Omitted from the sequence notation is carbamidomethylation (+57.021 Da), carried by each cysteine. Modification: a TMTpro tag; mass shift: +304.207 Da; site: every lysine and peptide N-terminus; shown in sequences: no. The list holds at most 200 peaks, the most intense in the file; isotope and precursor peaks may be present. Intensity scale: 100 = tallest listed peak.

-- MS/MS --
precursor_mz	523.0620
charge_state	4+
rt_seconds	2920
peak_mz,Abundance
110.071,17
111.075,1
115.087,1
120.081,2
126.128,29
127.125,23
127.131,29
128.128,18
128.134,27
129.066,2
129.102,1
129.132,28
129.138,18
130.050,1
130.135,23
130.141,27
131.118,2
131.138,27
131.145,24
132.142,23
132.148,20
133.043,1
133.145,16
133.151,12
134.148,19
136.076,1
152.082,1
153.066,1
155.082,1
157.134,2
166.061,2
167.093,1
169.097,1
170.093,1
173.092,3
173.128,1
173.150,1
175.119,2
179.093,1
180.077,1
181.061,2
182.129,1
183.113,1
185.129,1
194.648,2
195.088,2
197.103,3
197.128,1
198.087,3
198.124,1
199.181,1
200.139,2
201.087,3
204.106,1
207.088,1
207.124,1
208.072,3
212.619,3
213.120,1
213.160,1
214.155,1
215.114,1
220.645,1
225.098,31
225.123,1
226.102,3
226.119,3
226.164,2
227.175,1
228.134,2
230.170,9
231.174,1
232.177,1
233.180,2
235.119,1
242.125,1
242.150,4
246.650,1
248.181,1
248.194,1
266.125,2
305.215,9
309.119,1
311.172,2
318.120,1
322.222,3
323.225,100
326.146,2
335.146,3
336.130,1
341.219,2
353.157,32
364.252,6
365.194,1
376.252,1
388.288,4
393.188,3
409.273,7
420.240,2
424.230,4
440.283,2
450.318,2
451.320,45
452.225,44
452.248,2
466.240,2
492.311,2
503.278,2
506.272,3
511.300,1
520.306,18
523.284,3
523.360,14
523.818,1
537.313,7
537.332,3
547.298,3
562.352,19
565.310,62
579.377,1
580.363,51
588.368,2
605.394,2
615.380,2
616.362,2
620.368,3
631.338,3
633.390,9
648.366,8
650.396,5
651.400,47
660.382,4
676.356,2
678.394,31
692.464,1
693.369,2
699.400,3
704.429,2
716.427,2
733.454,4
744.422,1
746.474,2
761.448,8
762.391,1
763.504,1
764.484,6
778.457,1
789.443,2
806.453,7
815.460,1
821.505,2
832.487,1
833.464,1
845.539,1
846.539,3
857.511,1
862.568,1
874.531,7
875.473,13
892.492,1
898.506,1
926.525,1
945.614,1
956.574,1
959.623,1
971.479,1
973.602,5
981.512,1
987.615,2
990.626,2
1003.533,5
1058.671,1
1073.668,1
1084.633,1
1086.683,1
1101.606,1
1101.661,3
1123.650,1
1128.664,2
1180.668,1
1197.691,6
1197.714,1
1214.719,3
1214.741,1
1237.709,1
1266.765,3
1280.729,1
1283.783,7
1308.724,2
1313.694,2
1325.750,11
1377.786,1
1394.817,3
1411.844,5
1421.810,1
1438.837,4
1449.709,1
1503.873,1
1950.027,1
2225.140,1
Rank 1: SHQVLLQSQLAEK
Estimated probability: 50%
Fragment matches:
Imm-H 110.071
Imm-H iso1 111.075
reporter 126.128
reporter 127.125
reporter 127.131
reporter 128.128
reporter 128.134
reporter 129.132
reporter 129.138
reporter 130.135
reporter 130.141
reporter 131.138
reporter 131.145
reporter 132.142
reporter 132.148
reporter 133.145
reporter 133.151
reporter 134.148
y1 2+ 226.164
whole tag 305.215
internal QVL 341.219
a1 364.252
internal HQV 365.194
y1 451.320
b2-H2O 511.300
y2-H2O 562.352
y2 580.363
y3-H2O 633.390
y3 651.400
y4-H2O 746.474
y4 764.484
y5-H2O 874.531
b8-NH3 1180.668
b8 1197.691
b9-NH3 1308.724
b9 1325.750
b10-NH3 1421.810
b10 1438.837

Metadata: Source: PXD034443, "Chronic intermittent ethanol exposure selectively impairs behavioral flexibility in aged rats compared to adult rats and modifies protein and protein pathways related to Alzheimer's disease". The sample under study is from Rattus norvegicus. The sample: material: hippocampus; time: young adult (8 weeks old at start); tmt mix: ethanol gavage and water gavage rats; fraction: 8. Proteolytic enzyme: trypsin. Instrument used: Q Exactive HF.